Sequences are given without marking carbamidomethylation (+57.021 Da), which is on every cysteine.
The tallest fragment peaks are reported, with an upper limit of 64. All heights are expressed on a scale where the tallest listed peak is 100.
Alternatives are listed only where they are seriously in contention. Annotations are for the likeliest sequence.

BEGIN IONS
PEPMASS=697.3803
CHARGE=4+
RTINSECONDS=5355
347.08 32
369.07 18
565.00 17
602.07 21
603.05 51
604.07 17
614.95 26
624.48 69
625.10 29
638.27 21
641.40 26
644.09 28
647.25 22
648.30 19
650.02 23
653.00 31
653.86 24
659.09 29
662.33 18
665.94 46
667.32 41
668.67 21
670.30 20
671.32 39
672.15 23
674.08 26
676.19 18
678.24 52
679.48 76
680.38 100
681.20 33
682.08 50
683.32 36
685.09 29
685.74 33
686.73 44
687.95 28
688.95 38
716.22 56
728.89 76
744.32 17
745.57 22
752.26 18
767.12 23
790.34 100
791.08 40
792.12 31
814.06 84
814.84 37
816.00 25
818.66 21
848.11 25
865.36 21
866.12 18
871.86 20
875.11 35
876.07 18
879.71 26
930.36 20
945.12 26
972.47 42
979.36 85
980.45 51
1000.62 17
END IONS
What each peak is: y3 at 347.08 | y6 at 603.05 | y7 at 716.22 | y16++ at 879.71 | y19++ at 972.47 | b7 at 744.32 | b13++ at 614.95 | b17++ at 865.36 | b19++ at 979.36 | y6 isotope at 604.07
First choice: PDVDGFLVGGASLKPEFIDIINAATVK
How sure: 0.85
Modifications: none
Chemical formula: C128H204N30O39
Calculated monoisotopic mass: 2785.4902 Da
Mass error: +0.7 ppm
Backbone bonds with an ion: 9 of 26

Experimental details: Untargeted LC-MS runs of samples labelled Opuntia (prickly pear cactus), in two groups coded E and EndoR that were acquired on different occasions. The digestion used trypsin. MS/MS fragmentation: CID. Expect fragment mass errors of up to 0.5 m/z.